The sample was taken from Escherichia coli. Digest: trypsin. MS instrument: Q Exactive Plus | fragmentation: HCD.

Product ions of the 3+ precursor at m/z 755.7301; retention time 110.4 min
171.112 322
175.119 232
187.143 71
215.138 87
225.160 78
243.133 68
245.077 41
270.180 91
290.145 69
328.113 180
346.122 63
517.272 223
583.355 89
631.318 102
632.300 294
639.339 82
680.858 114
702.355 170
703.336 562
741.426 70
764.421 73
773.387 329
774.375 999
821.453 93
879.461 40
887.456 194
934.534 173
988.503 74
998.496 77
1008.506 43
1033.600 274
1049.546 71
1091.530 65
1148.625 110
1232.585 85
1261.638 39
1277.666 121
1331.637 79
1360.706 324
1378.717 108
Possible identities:
1. VAVTELAHIVDETLAAN[+0.9840]NLDR	strong
Precursor error: +1.6 ppm
Backbone bonds with an ion: 14 of 20
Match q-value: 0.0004
Protein match: Beta-ketoacyl-[acyl-carrier-protein] synthase III (fabH, P0A6R2)
Organism: Escherichia coli
Precursor neutral mass: 2264.168 Da
Residues the ladder does not order: V1-A2, T4-H8, N18-L19
Fragment annotation: {"774.375": "y7", "703.336": "y6", "1360.706": "b13-H2O", "171.112": "b2", "632.300": "y5", "1033.600": "b10", "175.119": "y1", "517.272": "y4", "887.456": "y8", "328.113": "DET-H2O internal", "934.534": "b9", "1277.666": "b12", "680.858": "b13-H2O++", "1148.625": "b11", "1378.717": "b13", "821.453": "b8", "270.180": "b3", "215.138": "TL internal", "639.339": "b12++", "1331.637": "y12", "998.496": "y18++", "988.503": "y9", "187.143": "TL-CO internal", "290.145": "y2", "243.133": "EL internal", "346.122": "DET internal", "245.077": "DE internal"}